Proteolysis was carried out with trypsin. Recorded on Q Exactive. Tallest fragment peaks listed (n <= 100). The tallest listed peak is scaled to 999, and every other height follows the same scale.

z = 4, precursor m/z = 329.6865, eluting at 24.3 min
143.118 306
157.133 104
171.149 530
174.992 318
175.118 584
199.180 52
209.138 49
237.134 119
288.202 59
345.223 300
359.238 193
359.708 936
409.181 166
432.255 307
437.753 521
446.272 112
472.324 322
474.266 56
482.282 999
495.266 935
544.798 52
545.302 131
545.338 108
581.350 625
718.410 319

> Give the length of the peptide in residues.
13 amino acid residues.

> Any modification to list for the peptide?
Nope.

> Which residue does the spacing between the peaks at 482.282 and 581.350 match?
Difference 99.068, in line with valine (V) (residue mass 99.068).

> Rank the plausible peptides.
GAVVDGVHVHAVR - near certain, 99%

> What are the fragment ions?
y4 at 482.282 | y6^2+ at 359.708 | y9^2+ at 495.266 | y5 at 581.350 | y1 at 175.118 | y8^2+ at 437.753 | y6 at 718.410 | y3 at 345.223 | internal DGVH at 409.181 | internal VH at 237.134 | y10^2+ at 544.798 | internal VH-28 at 209.138